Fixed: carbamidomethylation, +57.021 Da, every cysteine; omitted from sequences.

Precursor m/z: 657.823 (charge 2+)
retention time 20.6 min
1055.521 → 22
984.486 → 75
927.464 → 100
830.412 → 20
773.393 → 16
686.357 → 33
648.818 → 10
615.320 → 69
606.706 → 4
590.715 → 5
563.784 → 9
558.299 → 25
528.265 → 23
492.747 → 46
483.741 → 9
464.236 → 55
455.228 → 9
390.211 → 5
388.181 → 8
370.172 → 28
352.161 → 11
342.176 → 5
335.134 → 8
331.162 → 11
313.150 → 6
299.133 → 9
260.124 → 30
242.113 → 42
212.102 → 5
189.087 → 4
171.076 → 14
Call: TSAAGPGSAGPAGTGR (99%)
Mods: none; Calculated monoisotopic mass: 1313.6324 Da; Cleavages seen: 10 of 15; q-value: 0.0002; Residues whose order the peaks leave open: T1-S2, P11-A12, G13-R16
Identified fragments: b2-H2O at 171.076 | b2 at 189.087 | GPG internal at 212.102 | b3-H2O at 242.113 | b3 at 260.124 | GPGS internal at 299.133 | b4-H2O at 313.150 | b4 at 331.162 | b5-H2O at 370.172 | b5 at 388.181 | y4 at 390.211 | y11-H2O 2+ at 455.228 | y11 2+ at 464.236 | y12-H2O 2+ at 483.741 | y12 2+ at 492.747 | y13 2+ at 528.265 | y6 at 558.299 | y14 2+ at 563.784 | y7 at 615.320 | precursor-H2O 2+ at 648.818 | y8 at 686.357 | y9 at 773.393 | y10 at 830.412 | y11 at 927.464 | y12 at 984.486 | y13 at 1055.521

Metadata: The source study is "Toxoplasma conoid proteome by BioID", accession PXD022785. Sample source (organism): Toxoplasma gondii RH. Recorded for this sample: strain: RH Δku80 TATi; material: tachyzoites; treatment: biotin; dose: 150 µM; time: 24 h; medium: ED1 medium in human foreskin fibroblasts; extract: streptavidin pulldown. Enzyme used for proteolysis: trypsin. Data were collected on Q Exactive.